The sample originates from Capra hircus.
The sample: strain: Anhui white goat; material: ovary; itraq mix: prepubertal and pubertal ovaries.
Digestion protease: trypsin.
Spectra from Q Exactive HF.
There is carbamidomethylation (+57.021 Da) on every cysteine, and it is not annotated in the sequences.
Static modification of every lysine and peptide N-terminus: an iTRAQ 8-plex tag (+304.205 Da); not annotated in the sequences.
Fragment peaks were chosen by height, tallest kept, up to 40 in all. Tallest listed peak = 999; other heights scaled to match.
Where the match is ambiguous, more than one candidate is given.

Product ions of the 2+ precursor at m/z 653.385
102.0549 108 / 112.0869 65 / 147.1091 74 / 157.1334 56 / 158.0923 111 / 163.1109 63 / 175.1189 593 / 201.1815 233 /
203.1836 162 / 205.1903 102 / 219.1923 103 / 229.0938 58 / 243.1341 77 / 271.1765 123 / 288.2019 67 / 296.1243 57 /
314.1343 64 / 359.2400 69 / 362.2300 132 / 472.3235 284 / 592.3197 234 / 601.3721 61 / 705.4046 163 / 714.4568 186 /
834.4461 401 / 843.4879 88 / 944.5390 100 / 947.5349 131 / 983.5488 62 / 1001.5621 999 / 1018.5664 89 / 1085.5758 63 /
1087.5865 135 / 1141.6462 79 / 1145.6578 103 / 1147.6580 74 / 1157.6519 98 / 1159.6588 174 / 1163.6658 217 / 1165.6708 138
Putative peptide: GTELELALR
P(correct): 99%
PTMs: only the fixed ones | Elemental formula: C50[13C]7H100N15[15N]O18 | Theoretical neutral mass: 1304.7607 Da | Explained intensity: 50% | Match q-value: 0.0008 | Observed mass: 1304.755 Da | Order not fixed by the main ion series: none
What each peak is:
102.05 → immonium E
112.09 → immonium R-NH3
158.09 → y1-NH3
175.12 → y1
243.13 → EL internal
271.18 → y2-NH3
288.20 → y2
359.24 → y3
362.23 → b1
472.32 → y4
592.32 → b3
601.37 → y5
705.40 → b4
714.46 → y6
834.45 → b5
843.49 → y7
944.54 → y8
947.53 → b6
1018.57 → b7